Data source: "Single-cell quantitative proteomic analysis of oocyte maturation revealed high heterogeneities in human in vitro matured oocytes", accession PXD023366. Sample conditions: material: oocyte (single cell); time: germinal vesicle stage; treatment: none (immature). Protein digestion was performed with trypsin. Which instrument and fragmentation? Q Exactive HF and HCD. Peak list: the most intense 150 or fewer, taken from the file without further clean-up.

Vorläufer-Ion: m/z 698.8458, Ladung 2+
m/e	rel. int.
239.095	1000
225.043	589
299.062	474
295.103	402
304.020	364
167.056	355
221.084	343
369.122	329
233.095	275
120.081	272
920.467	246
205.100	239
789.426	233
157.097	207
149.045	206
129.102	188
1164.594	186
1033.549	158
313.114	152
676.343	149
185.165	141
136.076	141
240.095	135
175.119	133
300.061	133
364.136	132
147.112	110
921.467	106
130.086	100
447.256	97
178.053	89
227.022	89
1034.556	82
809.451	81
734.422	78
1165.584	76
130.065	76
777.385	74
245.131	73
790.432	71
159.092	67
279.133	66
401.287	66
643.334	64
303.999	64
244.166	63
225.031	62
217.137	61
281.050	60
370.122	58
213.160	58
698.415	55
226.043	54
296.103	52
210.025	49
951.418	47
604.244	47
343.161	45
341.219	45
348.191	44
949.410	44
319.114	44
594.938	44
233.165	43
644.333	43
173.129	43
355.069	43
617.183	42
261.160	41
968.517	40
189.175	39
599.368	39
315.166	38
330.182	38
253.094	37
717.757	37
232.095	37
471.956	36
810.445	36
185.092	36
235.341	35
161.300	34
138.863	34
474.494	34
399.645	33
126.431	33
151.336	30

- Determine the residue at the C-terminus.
  Arginine, written R.

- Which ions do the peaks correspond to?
  y1 = 175.119, y3 = 401.287, y5 = 676.343, y6 = 789.426, y7 = 920.467, y8 = 1033.549, y9 = 1164.594, b2 = 233.095, b3 = 364.136, a2 = 205.100, y6 isotope = 790.432, y7 isotope = 921.467, y8 isotope = 1034.556

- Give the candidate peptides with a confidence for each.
  TMMLMLC[Carbamidomethyl]DLLR
Match confidence: near certain

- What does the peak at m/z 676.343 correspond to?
  The ion at m/z 676.343 is y5, corresponding to the last 5 residues (CDLLR), charge 1+.

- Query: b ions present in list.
  b2 and b3.